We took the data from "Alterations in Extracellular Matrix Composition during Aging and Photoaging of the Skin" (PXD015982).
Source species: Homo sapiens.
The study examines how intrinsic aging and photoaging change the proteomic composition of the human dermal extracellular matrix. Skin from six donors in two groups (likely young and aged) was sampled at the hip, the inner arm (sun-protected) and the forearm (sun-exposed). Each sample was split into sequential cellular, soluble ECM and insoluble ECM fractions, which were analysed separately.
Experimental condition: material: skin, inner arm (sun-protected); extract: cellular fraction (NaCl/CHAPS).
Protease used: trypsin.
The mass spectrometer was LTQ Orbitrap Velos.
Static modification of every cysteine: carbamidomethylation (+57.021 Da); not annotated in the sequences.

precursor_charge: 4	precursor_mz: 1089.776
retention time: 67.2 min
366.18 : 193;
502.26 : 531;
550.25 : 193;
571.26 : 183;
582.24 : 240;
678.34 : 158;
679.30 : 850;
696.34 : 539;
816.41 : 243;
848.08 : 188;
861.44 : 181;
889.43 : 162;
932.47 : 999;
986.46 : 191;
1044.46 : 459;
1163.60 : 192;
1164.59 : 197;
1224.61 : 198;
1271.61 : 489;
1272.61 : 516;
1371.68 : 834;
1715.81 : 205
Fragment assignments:
* 502.26 = y4
* 696.34 = y6
* 932.47 = y8
* 1371.68 = y12
* 1715.81 = y15
* 1271.61 = y22(2+)
* 848.08 = y22(3+)
* 366.18 = b3
* 1044.46 = b9
* 571.26 = b10(2+)
* 678.34 = y6-18
* 550.25 = int PPPEE
* 582.24 = int PPEEE
* 679.30 = int PPPEEE
Putative IDs: {"DHLPPPEEEPLVLMCGPPPMIQYACLPNLDHVGHPTER": "uncertain"}
Measured neutral mass: 4355.075 Da